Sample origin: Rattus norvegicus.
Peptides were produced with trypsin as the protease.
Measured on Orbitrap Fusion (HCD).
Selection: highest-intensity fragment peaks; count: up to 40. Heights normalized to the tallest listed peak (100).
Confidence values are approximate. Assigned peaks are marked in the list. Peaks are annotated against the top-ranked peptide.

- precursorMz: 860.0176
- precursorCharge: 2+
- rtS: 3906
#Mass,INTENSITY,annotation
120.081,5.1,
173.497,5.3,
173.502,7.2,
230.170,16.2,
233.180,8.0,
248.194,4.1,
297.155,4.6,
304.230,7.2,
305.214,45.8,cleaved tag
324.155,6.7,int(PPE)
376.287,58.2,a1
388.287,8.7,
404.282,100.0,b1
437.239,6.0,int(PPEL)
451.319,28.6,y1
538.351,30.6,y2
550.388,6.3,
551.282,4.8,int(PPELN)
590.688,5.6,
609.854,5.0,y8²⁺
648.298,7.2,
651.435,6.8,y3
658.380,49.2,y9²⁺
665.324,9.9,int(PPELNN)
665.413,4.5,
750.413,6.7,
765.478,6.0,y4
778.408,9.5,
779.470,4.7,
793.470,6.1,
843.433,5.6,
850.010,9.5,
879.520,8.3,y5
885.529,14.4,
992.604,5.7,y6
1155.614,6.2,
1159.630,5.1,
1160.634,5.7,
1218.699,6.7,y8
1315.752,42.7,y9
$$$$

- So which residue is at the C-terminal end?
  Lysine, i.e. K.

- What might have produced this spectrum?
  {"[+304.2071]-VPPELNNISK[+304.2071]": "99%"}

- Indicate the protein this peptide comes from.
  RNA binding motif protein 26 (Rbm26, D3ZRC3), residues 549 to 558; number of other genes with the same peptide: 1.

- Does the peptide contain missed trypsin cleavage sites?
  None were missed.

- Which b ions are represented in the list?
  b1.

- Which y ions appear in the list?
  y1, y2, y3, y4, y5, y6, y8 and y9.